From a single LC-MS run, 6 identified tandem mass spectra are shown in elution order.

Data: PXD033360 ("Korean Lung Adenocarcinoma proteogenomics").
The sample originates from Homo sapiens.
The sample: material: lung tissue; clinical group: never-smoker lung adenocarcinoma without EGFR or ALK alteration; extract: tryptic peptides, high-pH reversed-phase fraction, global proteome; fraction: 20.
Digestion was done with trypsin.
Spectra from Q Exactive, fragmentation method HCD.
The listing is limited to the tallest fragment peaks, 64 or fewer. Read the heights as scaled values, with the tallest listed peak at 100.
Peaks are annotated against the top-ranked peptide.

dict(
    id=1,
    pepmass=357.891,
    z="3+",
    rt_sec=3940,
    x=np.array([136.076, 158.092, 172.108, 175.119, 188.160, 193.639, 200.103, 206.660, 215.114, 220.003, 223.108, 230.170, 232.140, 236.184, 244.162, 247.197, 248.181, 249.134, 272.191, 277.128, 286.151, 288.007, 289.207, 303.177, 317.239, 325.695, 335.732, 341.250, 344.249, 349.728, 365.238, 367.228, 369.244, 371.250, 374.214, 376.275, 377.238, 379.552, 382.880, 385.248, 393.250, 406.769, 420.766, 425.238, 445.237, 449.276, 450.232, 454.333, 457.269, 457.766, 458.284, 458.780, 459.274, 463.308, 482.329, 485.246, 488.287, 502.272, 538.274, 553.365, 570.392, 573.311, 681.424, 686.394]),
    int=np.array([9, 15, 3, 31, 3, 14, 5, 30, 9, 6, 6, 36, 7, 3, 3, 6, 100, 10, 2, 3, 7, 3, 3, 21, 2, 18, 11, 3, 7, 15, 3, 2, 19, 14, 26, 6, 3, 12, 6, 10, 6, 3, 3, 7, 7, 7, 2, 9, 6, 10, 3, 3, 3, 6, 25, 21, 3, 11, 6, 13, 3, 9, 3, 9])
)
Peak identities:
| m/z | ion |
|---|---|
| 175.119 | y1+ |
| 232.140 | y2+ |
| 303.177 | y3+ |
| 374.214 | y4+ |
| 502.272 | y5+ |
| 573.311 | y6+ |
| 686.394 | y7+ |
| 193.639 | b1++ |
| 570.392 | b3+ |
| 349.728 | b4++ |
| 385.248 | b5++ |
| 420.766 | b6++ |
| 449.276 | b7++ |
| 158.092 | y1-NH3+ |
| 215.114 | y2-NH3+ |
| 286.151 | y3-NH3+ |
| 485.246 | y5-NH3+ |
| 482.329 | b2-NH3+ |
| 553.365 | b3-NH3+ |
| 681.424 | b4-NH3+ |
| 200.103 | int(AAG) |
| 230.170 | whole tag |
Peptide call: (tmt)-RIAQAAGR, probability 99%
Theoretical neutral mass: 1070.6512 Da | Share of listed intensity explained: 45% | Protein match: Disco-interacting protein 2 homolog B (DIP2B, Q9P265) | Precursor neutral mass: 1070.651 Da | Order not fixed by the main ion series: none

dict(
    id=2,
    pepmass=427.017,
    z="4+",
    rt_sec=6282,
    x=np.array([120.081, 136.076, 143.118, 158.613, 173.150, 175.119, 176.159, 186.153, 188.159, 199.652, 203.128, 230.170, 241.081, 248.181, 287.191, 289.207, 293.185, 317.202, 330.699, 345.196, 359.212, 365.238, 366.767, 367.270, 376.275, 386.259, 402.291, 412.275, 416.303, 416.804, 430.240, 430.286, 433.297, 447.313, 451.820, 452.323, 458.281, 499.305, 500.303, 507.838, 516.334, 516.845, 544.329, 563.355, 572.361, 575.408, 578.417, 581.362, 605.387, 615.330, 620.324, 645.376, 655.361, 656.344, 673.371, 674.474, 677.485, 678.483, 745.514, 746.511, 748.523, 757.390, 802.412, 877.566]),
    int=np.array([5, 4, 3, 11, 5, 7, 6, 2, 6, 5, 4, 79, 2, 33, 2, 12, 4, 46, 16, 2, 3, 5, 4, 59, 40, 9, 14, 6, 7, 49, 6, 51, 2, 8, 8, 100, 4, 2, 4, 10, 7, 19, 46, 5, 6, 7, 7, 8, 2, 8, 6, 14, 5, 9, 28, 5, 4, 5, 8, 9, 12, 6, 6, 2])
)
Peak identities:
| m/z | ion |
|---|---|
| 376.275 | y1+ |
| 367.270 | y2++ |
| 416.804 | y3++ |
| 452.323 | y4++ |
| 516.845 | y5++ |
| 581.362 | y6++ |
| 317.202 | b1+ |
| 430.286 | b2+ |
| 544.329 | b3+ |
| 673.371 | b4+ |
| 802.412 | b5+ |
| 507.838 | y5-H2O++ |
| 572.361 | y6-H2O++ |
| 412.275 | b2-H2O+ |
| 655.361 | b4-H2O+ |
| 656.344 | b4-NH3+ |
| 289.207 | a1+ |
| 402.291 | a2+ |
| 516.334 | a3+ |
| 645.376 | a4+ |
| 230.170 | whole tag |
Peptide call: (tmt)-SLNEEAVK(tmt)K(tmt), probability 99%
Theoretical neutral mass: 1704.0390 Da | Share of listed intensity explained: 70% | Protein match: Alpha-2-macroglobulin (A2M, P01023) | Precursor neutral mass: 1704.039 Da | Order not fixed by the main ion series: none

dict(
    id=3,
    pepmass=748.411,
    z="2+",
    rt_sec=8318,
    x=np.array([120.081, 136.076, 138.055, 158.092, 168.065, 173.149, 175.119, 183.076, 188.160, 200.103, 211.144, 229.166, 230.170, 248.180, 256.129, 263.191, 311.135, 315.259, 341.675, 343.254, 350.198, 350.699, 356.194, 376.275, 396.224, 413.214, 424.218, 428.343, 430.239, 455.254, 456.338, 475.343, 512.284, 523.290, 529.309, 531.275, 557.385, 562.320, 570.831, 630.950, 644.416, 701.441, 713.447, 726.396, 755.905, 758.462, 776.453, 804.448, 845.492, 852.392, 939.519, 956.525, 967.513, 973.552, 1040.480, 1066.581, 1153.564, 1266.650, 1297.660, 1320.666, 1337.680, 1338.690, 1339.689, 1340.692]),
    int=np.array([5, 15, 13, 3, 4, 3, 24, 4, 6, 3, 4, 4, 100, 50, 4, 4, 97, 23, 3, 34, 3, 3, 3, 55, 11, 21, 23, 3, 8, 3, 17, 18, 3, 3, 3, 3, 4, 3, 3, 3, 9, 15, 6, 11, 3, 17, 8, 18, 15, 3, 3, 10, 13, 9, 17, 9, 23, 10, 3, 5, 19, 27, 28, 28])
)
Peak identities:
| m/z | ion |
|---|---|
| 175.119 | y1+ |
| 430.239 | y4+ |
| 529.309 | y5+ |
| 1040.480 | y9+ |
| 1153.564 | y10+ |
| 343.254 | b1+ |
| 456.338 | b2+ |
| 557.385 | b3+ |
| 644.416 | b4+ |
| 804.448 | b5+ |
| 967.513 | b6+ |
| 1066.581 | b7+ |
| 158.092 | y1-NH3+ |
| 356.194 | y3-NH3+ |
| 413.214 | y4-NH3+ |
| 512.284 | y5-NH3+ |
| 315.259 | a1+ |
| 428.343 | a2+ |
| 776.453 | a5+ |
| 939.519 | a6+ |
| 256.129 | int(GPT) |
| 136.076 | immonium Y |
| 230.170 | whole tag |
Peptide call: (tmt)-LLTSC(cam)YVGPTR, probability 99%
Theoretical neutral mass: 1494.8067 Da | Share of listed intensity explained: 40% | Protein match: WD repeat-containing protein 81 (WDR81, Q562E7) | Precursor neutral mass: 1494.807 Da | Order not fixed by the main ion series: G8-T10

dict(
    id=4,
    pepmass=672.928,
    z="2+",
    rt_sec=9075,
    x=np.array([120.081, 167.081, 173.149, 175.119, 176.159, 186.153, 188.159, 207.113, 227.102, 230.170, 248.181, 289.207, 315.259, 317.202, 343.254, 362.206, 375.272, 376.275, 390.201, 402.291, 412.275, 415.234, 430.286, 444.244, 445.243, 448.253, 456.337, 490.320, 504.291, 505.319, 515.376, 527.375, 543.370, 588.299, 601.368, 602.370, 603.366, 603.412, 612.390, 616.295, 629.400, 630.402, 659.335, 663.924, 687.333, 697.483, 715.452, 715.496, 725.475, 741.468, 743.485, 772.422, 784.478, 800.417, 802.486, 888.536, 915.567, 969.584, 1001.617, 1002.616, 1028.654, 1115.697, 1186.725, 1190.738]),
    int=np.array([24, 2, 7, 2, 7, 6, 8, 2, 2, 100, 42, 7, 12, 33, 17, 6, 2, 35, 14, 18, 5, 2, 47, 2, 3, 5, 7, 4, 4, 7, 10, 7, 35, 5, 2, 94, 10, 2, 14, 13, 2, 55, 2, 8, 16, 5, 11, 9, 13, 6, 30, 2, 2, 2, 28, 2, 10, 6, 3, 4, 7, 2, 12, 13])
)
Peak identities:
| m/z | ion |
|---|---|
| 376.275 | y1+ |
| 505.319 | y2+ |
| 602.370 | y3+ |
| 715.452 | y4+ |
| 802.486 | y5+ |
| 915.567 | y6+ |
| 1028.654 | y7+ |
| 317.202 | b1+ |
| 430.286 | b2+ |
| 543.370 | b3+ |
| 630.402 | b4+ |
| 743.485 | b5+ |
| 969.584 | b7+ |
| 784.478 | y5-H2O+ |
| 412.275 | b2-H2O+ |
| 612.390 | b4-H2O+ |
| 725.475 | b5-H2O+ |
| 289.207 | a1+ |
| 402.291 | a2+ |
| 515.376 | a3+ |
| 715.496 | a5+ |
| 663.924 | parent-H2O++ |
| 227.102 | int(PE) |
| 230.170 | whole tag |
Peptide call: (tmt)-SLLSLPEK(tmt), probability 99%
Theoretical neutral mass: 1343.8430 Da | Share of listed intensity explained: 67% | Protein match: Cell division cycle and apoptosis regulator protein 1 (CCAR1, Q8IX12) | Precursor neutral mass: 1343.841 Da | Order not fixed by the main ion series: none

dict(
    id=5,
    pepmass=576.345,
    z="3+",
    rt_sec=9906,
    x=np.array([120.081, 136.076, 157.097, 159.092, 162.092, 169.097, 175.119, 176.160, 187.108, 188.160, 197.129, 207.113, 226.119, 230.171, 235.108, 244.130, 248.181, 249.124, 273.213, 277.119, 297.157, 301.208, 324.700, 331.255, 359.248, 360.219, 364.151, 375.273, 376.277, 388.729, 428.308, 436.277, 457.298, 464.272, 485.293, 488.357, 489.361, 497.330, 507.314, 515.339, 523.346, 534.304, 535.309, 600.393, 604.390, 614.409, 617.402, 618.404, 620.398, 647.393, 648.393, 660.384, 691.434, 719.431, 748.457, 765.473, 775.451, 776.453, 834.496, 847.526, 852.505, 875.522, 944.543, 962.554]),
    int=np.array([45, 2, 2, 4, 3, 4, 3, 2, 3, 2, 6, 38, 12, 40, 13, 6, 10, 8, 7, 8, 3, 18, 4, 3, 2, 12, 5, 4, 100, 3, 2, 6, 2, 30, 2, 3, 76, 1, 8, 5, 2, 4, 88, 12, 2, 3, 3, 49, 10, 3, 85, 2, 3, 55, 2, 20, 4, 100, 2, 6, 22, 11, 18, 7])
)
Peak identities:
| m/z | ion |
|---|---|
| 376.277 | y1+ |
| 489.361 | y2+ |
| 618.404 | y3+ |
| 765.473 | y4+ |
| 852.505 | y5+ |
| 301.208 | b1+ |
| 464.272 | b2+ |
| 535.309 | b3+ |
| 648.393 | b4+ |
| 719.431 | b5+ |
| 776.453 | b6+ |
| 875.522 | b7+ |
| 962.554 | b8+ |
| 359.248 | y1-NH3+ |
| 600.393 | y3-H2O+ |
| 834.496 | y5-H2O+ |
| 944.543 | b8-H2O+ |
| 273.213 | a1+ |
| 436.277 | a2+ |
| 507.314 | a3+ |
| 620.398 | a4+ |
| 691.434 | a5+ |
| 748.457 | a6+ |
| 847.526 | a7+ |
| 157.097 | int(GV) |
| 169.097 | int(VS-H2O) |
| 187.108 | int(VS) |
| 207.113 | int(YA-CO) |
| 226.119 | int(GVS-H2O) |
| 235.108 | int(YA) |
| 244.130 | int(GVS) |
| 249.124 | int(FE-CO) |
| 277.119 | int(FE) |
| 364.151 | int(SFE) |
| 120.081 | immonium F |
| 136.076 | immonium Y |
| 230.171 | whole tag |
Peptide call: (tmt)-AYALAGVSFEIK(tmt), probability 99%
Theoretical neutral mass: 1726.0071 Da | Share of listed intensity explained: 91% | Precursor neutral mass: 1726.013 Da | Order not fixed by the main ion series: none

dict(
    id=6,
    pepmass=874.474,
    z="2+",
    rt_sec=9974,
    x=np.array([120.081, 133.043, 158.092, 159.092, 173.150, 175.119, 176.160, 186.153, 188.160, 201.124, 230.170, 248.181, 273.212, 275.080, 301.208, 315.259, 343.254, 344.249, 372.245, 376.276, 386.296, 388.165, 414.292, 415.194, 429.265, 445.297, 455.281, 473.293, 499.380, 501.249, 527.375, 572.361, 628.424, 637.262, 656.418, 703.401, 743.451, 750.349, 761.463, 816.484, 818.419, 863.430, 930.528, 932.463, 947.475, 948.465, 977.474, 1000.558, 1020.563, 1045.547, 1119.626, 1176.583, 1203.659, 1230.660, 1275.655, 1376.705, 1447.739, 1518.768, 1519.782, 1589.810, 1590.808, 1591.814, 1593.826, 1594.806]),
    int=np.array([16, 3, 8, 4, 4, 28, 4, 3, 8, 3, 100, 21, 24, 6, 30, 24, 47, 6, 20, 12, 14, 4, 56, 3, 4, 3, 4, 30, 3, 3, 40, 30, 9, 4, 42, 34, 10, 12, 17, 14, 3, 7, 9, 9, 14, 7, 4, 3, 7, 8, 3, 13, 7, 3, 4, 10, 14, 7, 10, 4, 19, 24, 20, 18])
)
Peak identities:
| m/z | ion |
|---|---|
| 175.119 | y1+ |
| 818.419 | y6+ |
| 932.463 | y7+ |
| 1045.547 | y8+ |
| 1176.583 | y9+ |
| 1275.655 | y10+ |
| 1376.705 | y11+ |
| 1447.739 | y12+ |
| 301.208 | b1+ |
| 372.245 | b2+ |
| 473.293 | b3+ |
| 572.361 | b4+ |
| 703.401 | b5+ |
| 816.484 | b6+ |
| 930.528 | b7+ |
| 158.092 | y1-NH3+ |
| 415.194 | y3-NH3+ |
| 455.281 | b3-H2O+ |
| 273.212 | a1+ |
| 344.249 | a2+ |
| 445.297 | a3+ |
| 388.165 | int(INC(cam)) |
| 501.249 | int(INC(cam)L) |
| 133.043 | immonium C(cam) |
| 230.170 | whole tag |
Peptide call: (tmt)-AATVMINC(cam)LLQER, probability 99%
Theoretical neutral mass: 1746.9324 Da | Share of listed intensity explained: 44% | Protein match: Maestro heat-like repeat-containing protein family member 1 (MROH1, Q8NDA8) | Precursor neutral mass: 1746.933 Da | Order not fixed by the main ion series: C8-E12